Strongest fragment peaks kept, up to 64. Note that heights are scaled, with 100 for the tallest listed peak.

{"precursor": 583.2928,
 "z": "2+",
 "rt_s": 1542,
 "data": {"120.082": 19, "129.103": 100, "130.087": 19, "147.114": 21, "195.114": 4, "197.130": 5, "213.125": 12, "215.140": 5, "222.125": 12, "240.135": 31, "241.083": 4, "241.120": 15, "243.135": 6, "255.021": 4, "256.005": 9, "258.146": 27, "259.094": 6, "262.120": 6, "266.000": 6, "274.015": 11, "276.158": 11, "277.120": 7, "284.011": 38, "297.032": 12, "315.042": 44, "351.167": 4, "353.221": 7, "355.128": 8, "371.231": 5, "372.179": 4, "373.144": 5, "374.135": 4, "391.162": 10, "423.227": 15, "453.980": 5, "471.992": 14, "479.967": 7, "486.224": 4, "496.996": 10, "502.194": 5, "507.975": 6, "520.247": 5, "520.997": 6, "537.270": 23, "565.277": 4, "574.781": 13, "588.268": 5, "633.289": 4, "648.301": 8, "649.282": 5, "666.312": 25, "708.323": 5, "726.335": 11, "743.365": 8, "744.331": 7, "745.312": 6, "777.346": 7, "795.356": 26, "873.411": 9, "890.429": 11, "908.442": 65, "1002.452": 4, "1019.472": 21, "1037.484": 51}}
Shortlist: {"KELEENFEK": 0.99}
Modified residues: none
Precursor mass error: +4.1 ppm
Intensity explained: 70%
Cleavages seen: 8 of 8
Protein: Microtubule-associated tumor suppressor candidate 2 (MTUS2, Q5JR59)
Species: Homo sapiens
Precursor neutral mass: 1164.571 Da
Ions assigned: 147.114 y1, 276.158 y2, 423.227 y3, 537.270 y4, 666.312 y5, 795.356 y6, 908.442 y7, 1037.484 y8, 258.146 b2, 371.231 b3, 743.365 b6, 372.179 b6++, 890.429 b7, 1019.472 b8, 129.103 y1-H2O, 130.087 y1-NH3, 520.247 y4-NH3, 648.301 y5-H2O, 649.282 y5-NH3, 777.346 y6-H2O, 240.135 b2-H2O, 241.120 b2-NH3, 353.221 b3-H2O, 726.335 b6-NH3, 873.411 b7-NH3, 1002.452 b8-NH3, 574.781 precursor-NH3++, 215.140 int(EL-CO), 241.083 int(EE-H2O), 243.135 int(EL), 259.094 int(EE), 262.120 int(NF), 277.120 int(FE), 391.162 int(ENF), 486.224 int(LEEN), 120.082 imm. F

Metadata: Taxonomy: Homo sapiens. The protein sample was treated with trypsin for digestion. Precursors were fragmented using HCD.